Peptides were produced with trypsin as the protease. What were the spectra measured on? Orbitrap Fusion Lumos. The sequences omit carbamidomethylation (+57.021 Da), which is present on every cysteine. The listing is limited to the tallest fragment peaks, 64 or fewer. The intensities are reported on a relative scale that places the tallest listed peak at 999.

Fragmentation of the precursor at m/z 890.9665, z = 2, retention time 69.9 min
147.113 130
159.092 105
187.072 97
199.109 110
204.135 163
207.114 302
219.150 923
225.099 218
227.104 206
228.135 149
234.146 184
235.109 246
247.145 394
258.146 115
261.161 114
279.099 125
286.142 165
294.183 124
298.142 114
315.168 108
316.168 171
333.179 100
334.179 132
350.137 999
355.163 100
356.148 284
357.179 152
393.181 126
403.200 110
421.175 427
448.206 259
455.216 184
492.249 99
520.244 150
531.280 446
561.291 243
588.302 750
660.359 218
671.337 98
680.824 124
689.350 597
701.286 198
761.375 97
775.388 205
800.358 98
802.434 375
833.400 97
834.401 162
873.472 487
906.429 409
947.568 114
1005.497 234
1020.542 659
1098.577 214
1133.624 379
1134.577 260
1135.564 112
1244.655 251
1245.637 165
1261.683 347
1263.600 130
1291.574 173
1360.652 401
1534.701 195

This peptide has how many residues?
Residues: 17.

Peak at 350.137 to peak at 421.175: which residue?
The two peaks differ by 71.038; this matches alanine (A), residue mass 71.037.

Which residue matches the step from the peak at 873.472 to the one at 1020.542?
The gap equals 147.070 and corresponds to phenylalanine (F), which has a residue mass of 147.068.

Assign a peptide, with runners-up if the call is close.
#1 AYDAVQLFALTGPAESK: very high

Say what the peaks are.
147.113 y1+, 187.072 int(DA), 207.114 a2+, 228.135 int(VQ), 234.146 y2+, 235.109 b2+, 261.161 int(LF), 279.099 int(YD), 286.142 int(DAV), 298.142 int(PAE), 350.137 b3+, 355.163 int(GPAE), 393.181 a4+, 421.175 b4+, 492.249 a5+, 520.244 b5+, 531.280 y5+, 588.302 y6+, 671.337 y7-H2O+, 689.350 y7+, 802.434 y8+, 873.472 y9+, 1020.542 y10+, 1133.624 y11+, 1244.655 y12-NH3+, 1261.683 y12+
Likely interfering peptide: FVSSPEEVMDVIDEGK [z=2] - 204.135 y2+, 247.145 b2+, 333.179 y3+, 334.179 b3+, 448.206 y4+, 561.291 y5+, 660.359 y6+, 775.388 y7+, 906.429 y8+, 1005.497 y9+, 1534.701 y14+